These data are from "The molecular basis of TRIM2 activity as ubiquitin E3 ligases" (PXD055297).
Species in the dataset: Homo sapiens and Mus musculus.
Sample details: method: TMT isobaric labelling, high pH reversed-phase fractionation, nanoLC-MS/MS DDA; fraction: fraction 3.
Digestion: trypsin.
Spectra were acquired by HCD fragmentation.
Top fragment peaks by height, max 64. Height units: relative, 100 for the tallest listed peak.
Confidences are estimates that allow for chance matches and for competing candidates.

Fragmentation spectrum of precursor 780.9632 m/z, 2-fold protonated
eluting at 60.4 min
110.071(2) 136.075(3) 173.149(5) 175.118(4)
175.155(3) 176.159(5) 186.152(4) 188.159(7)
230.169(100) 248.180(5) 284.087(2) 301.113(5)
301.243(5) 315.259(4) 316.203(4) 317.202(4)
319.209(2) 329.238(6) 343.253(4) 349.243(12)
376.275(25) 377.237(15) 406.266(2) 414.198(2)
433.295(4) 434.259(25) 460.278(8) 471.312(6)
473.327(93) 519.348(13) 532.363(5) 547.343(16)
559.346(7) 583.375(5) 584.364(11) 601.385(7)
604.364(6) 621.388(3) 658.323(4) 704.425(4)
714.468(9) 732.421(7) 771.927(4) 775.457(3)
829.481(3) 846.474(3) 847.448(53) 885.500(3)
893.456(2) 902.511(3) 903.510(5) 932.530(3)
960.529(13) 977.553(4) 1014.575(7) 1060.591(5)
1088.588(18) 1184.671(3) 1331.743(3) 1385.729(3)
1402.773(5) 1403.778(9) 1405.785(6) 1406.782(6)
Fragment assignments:
230.169: whole tag
301.113: int GQD
349.243: a_1
376.275: y_1
377.237: b_1
406.266: a_2
414.198: int IGQD
434.259: b_2
473.327: y_2
519.348: a_3
547.343: b_3
583.375: y_3-H2O
584.364: y_3-NH3
601.385: y_3
604.364: b_4
704.425: a_5
714.468: y_4
732.421: b_5
847.448: b_6
960.529: b_7
1014.575: y_7
1060.591: a_8
1088.588: b_8
1184.671: y_9
Peptide candidates:
- [TMT6plex]-FGIGQDIQPK[TMT6plex] - confident
PTMs: a TMT 6/10/11-plex tag on the N-terminus and a TMT 6/10/11-plex tag on K10
Calculated monoisotopic mass: 1559.9077 Da
Intensity explained: 72%
Observed mass: 1559.912 Da
Stretches of unproven order: none